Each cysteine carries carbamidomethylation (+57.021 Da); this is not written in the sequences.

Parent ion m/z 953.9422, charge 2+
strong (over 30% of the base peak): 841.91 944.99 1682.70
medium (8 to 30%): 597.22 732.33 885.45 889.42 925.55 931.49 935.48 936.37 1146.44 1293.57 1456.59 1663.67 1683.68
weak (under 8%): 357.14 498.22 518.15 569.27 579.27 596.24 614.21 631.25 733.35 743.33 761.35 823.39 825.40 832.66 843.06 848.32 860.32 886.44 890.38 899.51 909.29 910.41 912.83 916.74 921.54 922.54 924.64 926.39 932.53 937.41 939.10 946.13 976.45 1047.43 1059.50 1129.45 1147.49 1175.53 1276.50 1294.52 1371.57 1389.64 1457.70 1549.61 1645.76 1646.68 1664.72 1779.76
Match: HSPEYFSQAQTLCNPK
Estimated confidence: 99%
Modifications: only the fixed ones | Formula: C83H123N23O27S | Theoretical neutral mass: 1905.8679 Da | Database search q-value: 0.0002 | Order not fixed by the main ion series: P3-E4, P15-K16
What each peak is: 944.99 = precursor-H2O++; 1682.70 = y14+; 841.91 = y14++; 1146.44 = y10+; 931.49 = y8+; 885.45 = y15++; 1293.57 = y11+; 1683.68 = y14+ 13C; 597.22 = b5-NH3+; 732.33 = y6+; 1663.67 = b14+; 1456.59 = y12+; 860.32 = y7+; 1059.50 = y9+; 1175.53 = b10+; 518.15 = y4+; 743.33 = b6-H2O+; 1549.61 = b13+; 631.25 = y5+; 1389.64 = b12+; 761.35 = b6+; 1371.57 = b12-H2O+; 1047.43 = b9+; 976.45 = b8+; 848.32 = b7+; 596.24 = b5-H2O+; 1645.76 = b14-H2O+; 932.53 = y8+ 13C; 1294.52 = y11+ 13C; 1457.70 = y12+ 13C; 1129.45 = y10-NH3+

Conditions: Sample details: run type: standard; material: synthetic tryptic peptide pool. Acquisition details: instrument Orbitrap Fusion ETD, fragmentation CID. Fragment tolerance: 0.5 m/z. Sample: chemically synthesised peptides.